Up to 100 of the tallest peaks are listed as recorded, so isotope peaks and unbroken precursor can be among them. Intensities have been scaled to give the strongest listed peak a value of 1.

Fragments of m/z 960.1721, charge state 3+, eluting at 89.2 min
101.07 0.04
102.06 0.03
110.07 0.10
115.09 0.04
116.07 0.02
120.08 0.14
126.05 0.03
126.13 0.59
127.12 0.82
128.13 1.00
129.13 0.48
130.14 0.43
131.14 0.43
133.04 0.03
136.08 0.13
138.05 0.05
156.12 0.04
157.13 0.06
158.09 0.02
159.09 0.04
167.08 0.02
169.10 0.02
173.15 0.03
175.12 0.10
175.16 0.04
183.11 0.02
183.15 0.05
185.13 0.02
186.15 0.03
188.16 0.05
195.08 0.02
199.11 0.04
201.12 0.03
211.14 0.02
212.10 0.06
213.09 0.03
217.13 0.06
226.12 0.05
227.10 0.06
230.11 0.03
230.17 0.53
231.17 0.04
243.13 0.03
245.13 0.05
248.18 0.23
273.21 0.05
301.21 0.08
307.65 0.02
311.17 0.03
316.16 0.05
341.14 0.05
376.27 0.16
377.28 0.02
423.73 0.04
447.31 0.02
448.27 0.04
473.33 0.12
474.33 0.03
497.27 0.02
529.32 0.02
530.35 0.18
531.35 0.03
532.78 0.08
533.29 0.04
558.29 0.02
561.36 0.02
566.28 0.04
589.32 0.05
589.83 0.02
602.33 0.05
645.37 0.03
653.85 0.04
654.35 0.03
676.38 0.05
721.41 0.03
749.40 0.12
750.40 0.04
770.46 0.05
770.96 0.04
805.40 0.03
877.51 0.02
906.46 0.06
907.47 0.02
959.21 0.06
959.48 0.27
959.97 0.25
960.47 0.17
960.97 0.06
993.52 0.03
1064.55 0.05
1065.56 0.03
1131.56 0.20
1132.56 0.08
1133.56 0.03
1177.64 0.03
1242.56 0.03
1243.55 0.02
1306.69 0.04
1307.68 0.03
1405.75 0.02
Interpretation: K[+229.1629]DEFPFALEVQTLPQTC[+57.0215]DGPK[+229.1629] (prob. 0.80) / [+229.1629]-KDEFPFALEVQTLPQTC[+57.0215]DGPK[+229.1629] (prob. 0.20)
Fragment annotation, assuming the first:
| m/z | ion |
|---|---|
| 128.13 | reporter ion |
| 127.12 | reporter ion |
| 126.13 | reporter ion |
| 230.17 | intact tag |
| 129.13 | reporter ion |
| 130.14 | reporter ion |
| 131.14 | reporter ion |
| 1131.56 | y8 |
| 530.35 | y3 |
| 376.27 | y1 |
| 120.08 | immonium F |
| 749.40 | b4 |
| 532.78 | b7++ |
| 1132.56 | y8 isotope |
| 906.46 | y6 |
| 589.32 | b8++ |
| 316.16 | int. PFA |
| 602.33 | b3 |
| 1064.55 | b7 |
| 101.07 | immonium Q |
| 231.17 | intact tag isotope |
| 653.85 | b9++ |
| 423.73 | b5++ |
| 533.29 | b7++ isotope |
| 566.28 | y8++ |
| 750.40 | b4 isotope |
| 1306.69 | b9 |
| 531.35 | y3 isotope |
| 654.35 | b9++ isotope |
| 805.40 | y5 |
| 993.52 | b6 |
| 645.37 | y4 |
| 102.06 | immonium E |
| 133.04 | immonium C(cam) |
| 721.41 | a4 |
| 1065.56 | b7 isotope |
| 1177.64 | b8 |
| 1133.56 | y8 2nd isotope |
| 907.47 | y6 isotope |
| 377.28 | y1 isotope |
| 497.27 | b6++ |
| 558.29 | int. PFALE |
| 589.83 | b8++ isotope |
| 1405.75 | b10 |

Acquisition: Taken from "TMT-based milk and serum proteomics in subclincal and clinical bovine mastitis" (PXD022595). Species: Bos taurus. Naturally occurring bovine mastitis was studied by quantifying milk and serum proteome changes in healthy cows, cows with subclinical mastitis and cows with clinical mastitis. Samples from individual cows were TMT sixplex labelled together with a pooled internal standard and analysed by shotgun LC-MS/MS; these runs are the serum sets. Experimental condition: material: serum. The digesting enzyme was trypsin. The experiment used Q Exactive as its mass spectrometer.